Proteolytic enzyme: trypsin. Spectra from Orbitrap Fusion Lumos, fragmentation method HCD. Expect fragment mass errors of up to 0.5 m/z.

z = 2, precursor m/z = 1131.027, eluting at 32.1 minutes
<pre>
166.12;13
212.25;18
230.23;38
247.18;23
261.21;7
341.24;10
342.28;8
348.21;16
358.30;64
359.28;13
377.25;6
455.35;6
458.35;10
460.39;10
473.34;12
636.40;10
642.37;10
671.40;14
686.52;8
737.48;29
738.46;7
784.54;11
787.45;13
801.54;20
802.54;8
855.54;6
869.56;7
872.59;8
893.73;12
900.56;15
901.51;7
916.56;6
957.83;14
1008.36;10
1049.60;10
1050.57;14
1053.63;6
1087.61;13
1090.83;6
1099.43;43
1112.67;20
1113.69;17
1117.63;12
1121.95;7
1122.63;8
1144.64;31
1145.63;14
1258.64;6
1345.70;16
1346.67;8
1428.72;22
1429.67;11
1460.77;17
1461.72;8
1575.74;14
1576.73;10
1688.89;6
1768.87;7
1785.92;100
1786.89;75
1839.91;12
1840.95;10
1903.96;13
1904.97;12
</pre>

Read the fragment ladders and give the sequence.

The precursor appears at m/z 1131.027 with charge 2+; its neutral mass is 2260.039 Da.

Stepping through the y ions from the C-terminus, beginning from water plus a proton (19.018):
y2 261.21: +242.19 = a gap, perhaps E + L/I, or K/Q + N
y3 358.30: +97.09 = P
y4 473.34: +115.04 = D
y5 636.40: +163.06 = Y
y6 737.48: +101.08 = T
y7 900.56: +163.08 = Y
y9 1144.64: +244.08 = a gap, perhaps D + E, or F + P, or L/I + M, or M(+15.99) + P
y10 1258.64: +114.00 = N
y11 1345.70: +87.06 = S
y12 1460.77: +115.07 = D
y13 1575.74: +114.97 = D
y14 1688.89: +113.15 = L/I
y15 1785.92: +97.03 = P
From the final y ion to the full peptide (MH+): 475.13 = residues left unassigned

Beginning at a proton (1.007), read the b ions from the N-terminus:
b2 247.18: +246.17 = a gap, perhaps D + M, or F + V, or M(+15.99) + V
b3 348.21: +101.03 = T
b ion 686.52: +338.31 = residues left unassigned
b ion 801.54: +115.02 = D
b ion 916.56: +115.02 = D
b ion 1117.63: +201.07 = a gap, perhaps N + S
b ion 1903.96: +786.33 = residues left unassigned
Subtracting water and the last b ion from MH+: 339.08 = residues left unassigned

b 348.21 plus y 1785.92 differs from the neutral mass plus two protons by 127.92 = K/Q

From these steps alone: [gap 246.17]T(K/Q)PLDDSN[gap 244.08]YTYDP[gap 242.19]. Any L could be I.

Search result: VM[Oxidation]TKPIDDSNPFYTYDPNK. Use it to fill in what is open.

VM[Oxidation] weighs 246.104, for the gap of 246.17.
PF weighs 244.121, for the gap of 244.08.
NK weighs 242.138, for the gap of 242.19.
Total: 2260.036 Da calculated, 2260.039 Da from the precursor.

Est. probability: 99%
Peak annotations: y15 1785.92, y15 isotope 1786.89, y3 358.30, y9 1144.64, y6 737.48, b2 247.18, b7 801.54, y12 1460.77, b3 348.21, y11 1345.70, y7 900.56, y13 1575.74, y16++ 957.83, y9 isotope 1145.63, y3 isotope 359.28, b16 1903.96, y4 473.34, y15++ 893.73, b16 isotope 1904.97, b10 1117.63, b7-NH3 784.54, y17++ 1008.36, y13 isotope 1576.73, b4-H2O 458.35, y3-NH3 341.24, y5 636.40, y11 isotope 1346.67, y12 isotope 1461.72, b7 isotope 802.54, b6 686.52, y7 isotope 901.51, y6 isotope 738.46, y2 261.21, y15-NH3 1768.87, y4-H2O 455.35, y10 1258.64, b8 916.56, y14 1688.89